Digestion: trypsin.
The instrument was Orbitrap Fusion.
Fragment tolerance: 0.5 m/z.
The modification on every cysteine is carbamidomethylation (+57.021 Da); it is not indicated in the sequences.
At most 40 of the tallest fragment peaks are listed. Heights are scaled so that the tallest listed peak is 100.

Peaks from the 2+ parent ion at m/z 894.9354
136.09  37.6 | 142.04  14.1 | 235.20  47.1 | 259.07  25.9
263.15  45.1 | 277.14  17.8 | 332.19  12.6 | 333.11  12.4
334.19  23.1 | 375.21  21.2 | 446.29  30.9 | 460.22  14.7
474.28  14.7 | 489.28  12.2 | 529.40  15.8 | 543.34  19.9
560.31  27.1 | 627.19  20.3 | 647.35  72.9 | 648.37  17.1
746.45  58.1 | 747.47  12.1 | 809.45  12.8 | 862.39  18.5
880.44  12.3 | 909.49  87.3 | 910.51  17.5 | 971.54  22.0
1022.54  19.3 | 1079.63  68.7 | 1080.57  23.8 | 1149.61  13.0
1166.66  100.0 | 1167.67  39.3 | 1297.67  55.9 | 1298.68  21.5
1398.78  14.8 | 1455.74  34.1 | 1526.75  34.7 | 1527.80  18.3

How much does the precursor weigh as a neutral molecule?
That works out to 1787.856 Da: (m/z − 1.00728) × 2.

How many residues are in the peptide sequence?
Number of residues: 17.

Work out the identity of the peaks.
y3 +QGK (332.19); y4 +N (446.29); y5 +N (560.31); y6 +S (647.35); y7 +V (746.45); y8 +Y (909.49); y9 +L (1022.54); y10 +G (1079.63); y11 +S (1166.66); y12 +M (1297.67); y13 +T (1398.78); y14 +G (1455.74); y15 +A (1526.75); b2 +VY (263.15); b3 +A (334.19); b9 (880.44); y5-NH3 (543.34); y11-NH3 (1149.61); b5-H2O (474.28); b9-H2O (862.39); a2 (235.20); imm Y (136.09); y6 M+1 (648.37); y7 M+1 (747.47); y8 M+1 (910.51); y10 M+1 (1080.57); y11 M+1 (1167.67); y12 M+1 (1298.68); y15 M+1 (1527.80)

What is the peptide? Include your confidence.
VYAGTMSGLYVSNNQGK, near certain, 99%